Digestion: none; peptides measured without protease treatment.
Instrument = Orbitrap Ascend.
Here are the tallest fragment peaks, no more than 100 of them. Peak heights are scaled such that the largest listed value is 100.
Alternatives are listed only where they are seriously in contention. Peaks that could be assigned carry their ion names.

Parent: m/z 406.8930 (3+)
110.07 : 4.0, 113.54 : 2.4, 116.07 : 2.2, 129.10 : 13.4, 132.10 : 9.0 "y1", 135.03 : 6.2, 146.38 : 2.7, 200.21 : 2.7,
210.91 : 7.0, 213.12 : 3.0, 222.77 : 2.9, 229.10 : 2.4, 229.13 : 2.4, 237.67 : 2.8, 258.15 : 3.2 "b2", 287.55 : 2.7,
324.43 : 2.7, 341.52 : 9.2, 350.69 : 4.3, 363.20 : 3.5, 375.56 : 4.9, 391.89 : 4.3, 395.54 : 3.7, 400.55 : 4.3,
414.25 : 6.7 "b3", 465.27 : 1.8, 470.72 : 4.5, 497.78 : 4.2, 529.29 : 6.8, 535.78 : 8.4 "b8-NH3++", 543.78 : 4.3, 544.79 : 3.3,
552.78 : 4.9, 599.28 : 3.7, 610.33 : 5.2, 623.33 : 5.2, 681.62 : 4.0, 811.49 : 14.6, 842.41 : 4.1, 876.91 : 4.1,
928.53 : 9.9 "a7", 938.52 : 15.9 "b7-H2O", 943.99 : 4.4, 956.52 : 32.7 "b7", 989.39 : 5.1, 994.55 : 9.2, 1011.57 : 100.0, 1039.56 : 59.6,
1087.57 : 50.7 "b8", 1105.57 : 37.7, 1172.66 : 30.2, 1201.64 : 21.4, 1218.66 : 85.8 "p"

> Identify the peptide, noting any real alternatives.
KERREKEML
Probability: 98%
Other candidates: none

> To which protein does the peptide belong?
Tyrosine-protein kinase BAZ1B (BAZ1B, Q9UIG0), residues 563 to 571.